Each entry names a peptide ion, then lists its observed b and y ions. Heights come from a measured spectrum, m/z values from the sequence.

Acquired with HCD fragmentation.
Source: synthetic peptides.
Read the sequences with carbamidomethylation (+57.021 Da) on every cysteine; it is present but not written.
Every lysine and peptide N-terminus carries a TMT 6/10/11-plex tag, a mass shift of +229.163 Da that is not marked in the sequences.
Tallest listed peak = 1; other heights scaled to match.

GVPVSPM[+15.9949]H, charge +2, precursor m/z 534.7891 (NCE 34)
156.077|1.00 y1
287.192|0.05 b1
303.112|0.08 y2
386.260|0.62 b2
400.165|0.36 y3
483.313|0.04 b3
487.197|0.06 y4
582.381|0.38 b4
669.413|0.96 b5
683.318|0.05 y6
766.466|0.03 b6
913.501|0.18 b7

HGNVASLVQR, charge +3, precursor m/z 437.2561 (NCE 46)
175.119|0.54 y1
184.118|1.00 b1 2+
212.629|0.22 b2 2+
269.650|0.74 b3 2+
303.178|0.16 y2
319.185|0.02 b4 2+
367.229|0.45 b1
402.246|0.25 y3
424.251|0.48 b2
515.330|0.11 y4
538.294|0.91 b3
602.362|0.32 y5
637.362|0.05 b4
673.399|0.16 y6
708.399|0.02 b5
772.468|0.01 y7

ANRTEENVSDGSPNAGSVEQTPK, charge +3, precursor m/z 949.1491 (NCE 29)
237.168|0.05 y2 2+
376.276|0.15 y1
401.224|0.05 b5 2+
465.746|0.05 b6 2+
473.328|1.00 y2
522.767|0.07 b7 2+
572.301|0.07 b8 2+
574.376|0.27 y3
615.817|0.05 b9 2+
673.331|0.83 b10 2+
678.870|0.20 y11 2+
701.842|0.12 b11 2+
702.435|0.20 y4
745.358|0.34 b12 2+
793.884|0.02 b13 2+
801.442|0.02 b5
831.477|0.41 y5
850.906|0.27 b14 2+
851.926|0.05 y15 2+
886.424|0.24 b15 2+
914.935|0.17 b16 2+
930.546|0.17 y6
958.451|0.24 b17 2+
1007.985|0.12 b18 2+
1017.578|0.15 y7
1044.527|0.05 b7
1072.506|0.15 b19 2+
1074.599|0.29 y8
1136.536|0.12 b20 2+
1143.596|0.07 b8
1145.636|0.10 y9
1187.059|0.10 b21 2+
1230.628|0.05 b9
1259.679|0.05 y10
1345.655|0.29 b10
1356.732|0.15 y11
1402.676|0.07 b11
1489.708|0.29 b12
1500.786|0.12 y13
1771.841|0.02 b15

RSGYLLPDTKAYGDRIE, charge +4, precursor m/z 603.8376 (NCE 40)
148.060|0.07 y1
193.639|0.03 b1 2+
237.155|0.02 b2 2+
261.145|0.03 y2
265.666|0.07 b3 2+
347.198|0.22 b4 2+
386.271|0.03 b1
403.740|0.58 b5 2+
417.246|0.34 y3
460.282|0.45 b6 2+
498.598|0.02 y11 3+
508.808|0.04 b7 2+
530.325|0.07 b3
530.652|0.13 b10 3+
532.273|0.02 y4
554.331|0.16 b11 3+
566.322|0.26 b8 2+
589.294|0.16 y5
590.830|0.04 y8 2+
608.685|0.04 b12 3+
616.845|0.04 b9 2+
627.693|0.02 b13 3+
641.354|0.60 y9 2+
666.035|0.13 b14 3+
676.360|0.33 y16 3+
693.388|0.20 b4
698.867|0.18 y10 2+
747.393|1.00 y11 2+
752.357|0.20 y6
795.474|0.02 b10 2+
803.936|0.07 y12 2+
806.472|0.30 b5
823.394|0.17 y7
919.556|0.13 b6
1131.636|0.05 b8

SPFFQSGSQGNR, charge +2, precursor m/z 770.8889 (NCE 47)
175.119|0.92 y1
289.162|0.08 y2
317.202|1.00 b1
346.183|0.16 y3
414.255|0.04 b2
474.242|0.09 y4
561.323|0.58 b3
618.295|0.15 y6
705.327|0.16 y7
708.392|0.20 b4
833.386|0.09 y8
836.450|0.06 b5
923.482|0.01 b6
980.454|0.11 y9
1067.536|0.04 b8
1127.523|0.04 y10
1224.576|0.08 y11
1366.659|0.03 b11

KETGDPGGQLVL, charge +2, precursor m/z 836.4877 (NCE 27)
231.170|0.02 y2
572.324|0.02 b7 2+
587.428|0.01 b1
600.835|0.03 b8 2+
664.864|0.53 b9 2+
683.409|0.25 y7
716.471|0.01 b2
721.406|1.00 b10 2+
770.940|0.98 b11 2+
989.567|0.22 b5
1328.721|0.01 b9

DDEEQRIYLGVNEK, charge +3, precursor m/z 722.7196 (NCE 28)
376.276|0.20 y1
460.224|0.40 b2
501.738|0.20 b6 2+
619.361|0.20 y3
718.309|0.40 b4
724.925|1.00 y10 2+
775.451|0.20 y5
853.967|0.20 y12 2+